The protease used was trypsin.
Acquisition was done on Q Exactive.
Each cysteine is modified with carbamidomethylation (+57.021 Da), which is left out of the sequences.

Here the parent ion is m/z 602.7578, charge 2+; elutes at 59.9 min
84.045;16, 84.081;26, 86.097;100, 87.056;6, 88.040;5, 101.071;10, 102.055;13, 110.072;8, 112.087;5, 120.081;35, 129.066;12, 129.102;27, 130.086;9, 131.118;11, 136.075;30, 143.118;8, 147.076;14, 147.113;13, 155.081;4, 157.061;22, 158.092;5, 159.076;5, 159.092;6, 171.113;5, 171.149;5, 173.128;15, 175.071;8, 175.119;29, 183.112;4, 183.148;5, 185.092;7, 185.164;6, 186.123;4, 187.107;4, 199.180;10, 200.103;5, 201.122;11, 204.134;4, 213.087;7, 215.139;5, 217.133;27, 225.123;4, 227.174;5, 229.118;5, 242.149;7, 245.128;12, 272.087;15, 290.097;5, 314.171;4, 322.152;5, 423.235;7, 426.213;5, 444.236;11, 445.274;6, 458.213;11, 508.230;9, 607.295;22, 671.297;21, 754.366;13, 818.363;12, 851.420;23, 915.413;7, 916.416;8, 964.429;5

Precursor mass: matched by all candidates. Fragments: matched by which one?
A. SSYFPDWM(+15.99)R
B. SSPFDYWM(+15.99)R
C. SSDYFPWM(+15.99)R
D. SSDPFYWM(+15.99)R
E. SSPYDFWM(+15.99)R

D

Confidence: very high
Labelled peaks:
  88.04 imm(D)
  112.09 imm(R-NH3)
  120.08 imm(F)
  136.08 imm(Y)
  147.08 a2+
  157.06 b2-H2O+
  158.09 y1-NH3+
  159.09 imm(W)
  175.07 b2+
  175.12 y1+
  272.09 b3-H2O+
  290.10 b3+
  322.15 y2+
  426.21 y6-CH4SO++
  444.24 y3-CH4SO+
  458.21 y6++
  508.23 y3+
  607.30 y4-CH4SO+
  671.30 y4+
  754.37 y5-CH4SO+
  818.36 y5+
  851.42 y6-CH4SO+
  915.41 y6+
  916.42 y6+ isotope